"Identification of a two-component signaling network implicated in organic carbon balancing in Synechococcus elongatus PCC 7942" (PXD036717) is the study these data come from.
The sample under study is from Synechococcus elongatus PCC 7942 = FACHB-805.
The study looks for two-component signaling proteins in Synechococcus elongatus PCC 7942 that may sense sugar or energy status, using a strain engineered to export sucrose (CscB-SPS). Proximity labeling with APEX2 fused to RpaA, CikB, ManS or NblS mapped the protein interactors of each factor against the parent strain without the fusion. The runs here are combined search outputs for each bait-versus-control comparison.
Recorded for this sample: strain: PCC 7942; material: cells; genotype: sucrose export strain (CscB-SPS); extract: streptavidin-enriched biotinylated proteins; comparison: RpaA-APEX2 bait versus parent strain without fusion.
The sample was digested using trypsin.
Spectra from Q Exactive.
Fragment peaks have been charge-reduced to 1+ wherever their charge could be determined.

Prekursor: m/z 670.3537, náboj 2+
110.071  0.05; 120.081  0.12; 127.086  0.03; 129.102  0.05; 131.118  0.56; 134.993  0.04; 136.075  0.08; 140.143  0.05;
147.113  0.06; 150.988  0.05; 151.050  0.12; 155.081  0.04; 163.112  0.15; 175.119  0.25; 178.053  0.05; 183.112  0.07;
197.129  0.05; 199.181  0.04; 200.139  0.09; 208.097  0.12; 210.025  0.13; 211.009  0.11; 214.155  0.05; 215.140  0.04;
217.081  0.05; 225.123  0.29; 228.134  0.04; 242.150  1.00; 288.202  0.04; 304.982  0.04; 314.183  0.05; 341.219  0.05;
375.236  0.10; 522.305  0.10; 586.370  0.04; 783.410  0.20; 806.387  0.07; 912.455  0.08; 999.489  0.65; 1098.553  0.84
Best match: LQVSENFFSIR
P(correct): 0.99
Other candidates: none found
Formula: C61H94N16O18; Matched intensity: 65%; Cleavages seen: 8 of 10; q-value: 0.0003; Species: Synechococcus elongatus; Observed mass: 1338.693 Da
Peaks accounted for: 120.081 (imm(F)), 175.119 (y1), 200.139 (internal QV-28), 214.155 (a2), 217.081 (internal SE), 225.123 (b2-17), 228.134 (internal QV), 242.150 (b2), 288.202 (y2), 341.219 (b3), 375.236 (y3), 522.305 (y4), 783.410 (y6), 912.455 (y7), 999.489 (y8), 1098.553 (y9)